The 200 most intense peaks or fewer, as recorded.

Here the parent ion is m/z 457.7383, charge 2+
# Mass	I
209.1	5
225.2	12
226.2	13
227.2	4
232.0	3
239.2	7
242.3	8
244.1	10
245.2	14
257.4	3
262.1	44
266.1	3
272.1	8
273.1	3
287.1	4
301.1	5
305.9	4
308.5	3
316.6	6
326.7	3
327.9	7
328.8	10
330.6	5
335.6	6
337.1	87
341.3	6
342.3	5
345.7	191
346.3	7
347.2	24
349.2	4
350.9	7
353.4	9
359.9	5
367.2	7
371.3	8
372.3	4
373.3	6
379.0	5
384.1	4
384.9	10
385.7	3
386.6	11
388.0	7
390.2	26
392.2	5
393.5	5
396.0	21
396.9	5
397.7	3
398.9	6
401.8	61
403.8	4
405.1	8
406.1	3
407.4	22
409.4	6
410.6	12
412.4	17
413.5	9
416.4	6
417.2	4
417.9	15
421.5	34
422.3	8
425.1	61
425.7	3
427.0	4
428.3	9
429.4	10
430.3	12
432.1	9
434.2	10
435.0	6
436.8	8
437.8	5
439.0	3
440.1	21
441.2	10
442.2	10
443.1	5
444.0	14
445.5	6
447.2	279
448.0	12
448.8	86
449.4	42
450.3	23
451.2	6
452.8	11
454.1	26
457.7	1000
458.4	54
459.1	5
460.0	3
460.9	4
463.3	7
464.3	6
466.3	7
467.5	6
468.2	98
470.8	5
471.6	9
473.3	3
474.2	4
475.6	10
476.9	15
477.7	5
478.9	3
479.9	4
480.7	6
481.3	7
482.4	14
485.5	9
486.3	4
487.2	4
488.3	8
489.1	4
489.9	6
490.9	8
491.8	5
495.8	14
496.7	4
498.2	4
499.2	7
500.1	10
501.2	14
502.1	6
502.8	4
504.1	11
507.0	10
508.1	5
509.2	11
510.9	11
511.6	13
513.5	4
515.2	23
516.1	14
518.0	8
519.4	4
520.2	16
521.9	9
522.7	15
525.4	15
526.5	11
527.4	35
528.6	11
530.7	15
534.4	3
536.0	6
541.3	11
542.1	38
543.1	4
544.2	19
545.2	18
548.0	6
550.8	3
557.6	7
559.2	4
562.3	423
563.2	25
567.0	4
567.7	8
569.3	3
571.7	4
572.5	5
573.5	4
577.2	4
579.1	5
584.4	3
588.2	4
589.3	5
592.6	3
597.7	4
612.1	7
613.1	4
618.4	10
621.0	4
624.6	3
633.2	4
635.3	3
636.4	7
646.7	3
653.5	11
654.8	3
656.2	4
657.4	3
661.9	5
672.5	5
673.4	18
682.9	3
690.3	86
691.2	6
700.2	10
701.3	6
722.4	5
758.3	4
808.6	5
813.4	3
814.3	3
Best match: [Gln->pyro-Glu]-QIKDGQSR
How sure: 0.99
PTMs: cyclisation to pyroglutamate on the N-terminus; Formula: C37H63N13O14; Monoisotopic mass: 913.4617 Da; Precursor mass error: +0.3 ppm; Organism: Caenorhabditis elegans; Order taken from the database: Q1-I2, S7-R8
Fragment ions:
- y2-H2O, 244.1
- y2, 262.1
- y6-H2O++ or y6-NH3++, 337.1
- y6++, 345.7
- y3, 390.2
- y4, 447.2
- precursor-H2O++, 448.8
- b4, 468.2
- y5, 562.3
- y5 M+1, 563.2
- y6, 690.3
- y6 M+1, 691.2

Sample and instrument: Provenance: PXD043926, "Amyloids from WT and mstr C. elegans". Species: Caenorhabditis elegans. Conditions of this sample: strain: N2; genotype: wild type; material: whole worms; time: young adult; extract: amyloid enrichment (water-recovered, NaCl-precipitated insoluble fraction). For digestion, trypsin was used. The fragmentation method was HCD, and the measurements were made on Orbitrap Fusion Lumos. Expect fragment mass errors of up to 0.5 m/z.